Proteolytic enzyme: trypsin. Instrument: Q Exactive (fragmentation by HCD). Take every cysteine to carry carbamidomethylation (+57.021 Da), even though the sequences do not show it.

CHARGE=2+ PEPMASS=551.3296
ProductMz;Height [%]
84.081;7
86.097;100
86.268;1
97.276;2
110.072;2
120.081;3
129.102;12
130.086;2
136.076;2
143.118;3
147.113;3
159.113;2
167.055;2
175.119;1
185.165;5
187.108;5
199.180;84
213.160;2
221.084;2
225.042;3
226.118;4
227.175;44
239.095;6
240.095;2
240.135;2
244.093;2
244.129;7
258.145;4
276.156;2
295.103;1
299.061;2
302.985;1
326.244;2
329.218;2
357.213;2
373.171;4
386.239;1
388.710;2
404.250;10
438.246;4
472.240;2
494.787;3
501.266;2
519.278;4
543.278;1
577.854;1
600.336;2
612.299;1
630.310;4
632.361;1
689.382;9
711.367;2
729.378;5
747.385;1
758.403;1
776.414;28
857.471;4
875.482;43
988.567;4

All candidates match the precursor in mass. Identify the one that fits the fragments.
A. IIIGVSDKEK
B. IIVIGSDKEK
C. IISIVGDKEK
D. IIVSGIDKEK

D (IIVSGIDKEK).

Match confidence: near certain
Peak annotations:
y1: 147.113
y2: 276.156
y3: 404.250
y4: 519.278
y5: 632.361
y6: 689.382
y7: 776.414
y7++: 388.710
y8: 875.482
y8++: 438.246
y9: 988.567
y9++: 494.787
b2: 227.175
b3: 326.244
y1-H2O: 129.102
y1-NH3: 130.086
y2-H2O: 258.145
y3-H2O: 386.239
y4-H2O: 501.266
y7-H2O: 758.403
y8-H2O: 857.471
a2: 199.180
int(VS-CO): 159.113
int(IV-CO): 185.165
int(VS): 187.108
int(IV): 213.160
int(DK): 244.129
int(IDK): 357.213
int(DKE): 373.171
imm(K-NH3): 84.081
imm(L/I): 86.097